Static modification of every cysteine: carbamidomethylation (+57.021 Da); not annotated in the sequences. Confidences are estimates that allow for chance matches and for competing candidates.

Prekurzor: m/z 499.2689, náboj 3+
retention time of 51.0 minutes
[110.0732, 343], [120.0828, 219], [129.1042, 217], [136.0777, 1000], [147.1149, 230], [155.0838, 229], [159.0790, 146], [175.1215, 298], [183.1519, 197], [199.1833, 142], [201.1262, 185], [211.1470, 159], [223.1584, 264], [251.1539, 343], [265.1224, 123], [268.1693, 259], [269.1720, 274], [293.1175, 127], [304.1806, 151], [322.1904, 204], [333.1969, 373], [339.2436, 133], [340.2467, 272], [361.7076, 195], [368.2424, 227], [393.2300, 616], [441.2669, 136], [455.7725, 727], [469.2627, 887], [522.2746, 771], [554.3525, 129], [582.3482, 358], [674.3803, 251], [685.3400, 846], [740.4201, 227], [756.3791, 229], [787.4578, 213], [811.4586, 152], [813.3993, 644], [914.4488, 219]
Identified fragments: y1 at 175.1215, y3 at 393.2300, y4 at 522.2746, y5 at 685.3400, y6 at 756.3791, y7 at 813.3993, y8 at 914.4488, b2 at 251.1539, b3 at 322.1904, b4 at 469.2627, b5 at 582.3482, b7 at 740.4201, b8 at 811.4586, b3-H2O at 304.1806, b6-H2O^2 at 333.1969, b7-H2O^2 at 361.7076, a2 at 223.1584, a4 at 441.2669, a5 at 554.3525, int(TG) at 159.0790, int(YE-CO) at 265.1224, int(YE) at 293.1175, imm. H at 110.0732, imm. F at 120.0828, imm. Y at 136.0777
Likeliest peptide: HIAFITGAYEFAR (99%)
Mods: none
Calculated monoisotopic mass: 1494.7619 Da
Matched intensity: 71%
Cleavages seen: 10 of 12
Protein: GTP pyrophosphokinase (rsh, A0A1D2KV69)
Residues: 24-36
Order taken from the database: H1-I2, F11-A12

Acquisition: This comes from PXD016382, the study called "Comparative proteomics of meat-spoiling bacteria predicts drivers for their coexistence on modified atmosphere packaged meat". Sample conditions: material: bacterial cells; medium: meat simulation medium; time: exponential growth phase. Enzyme used for proteolysis: trypsin. Fragmentation by HCD; spectra measured on Q Exactive HF-X.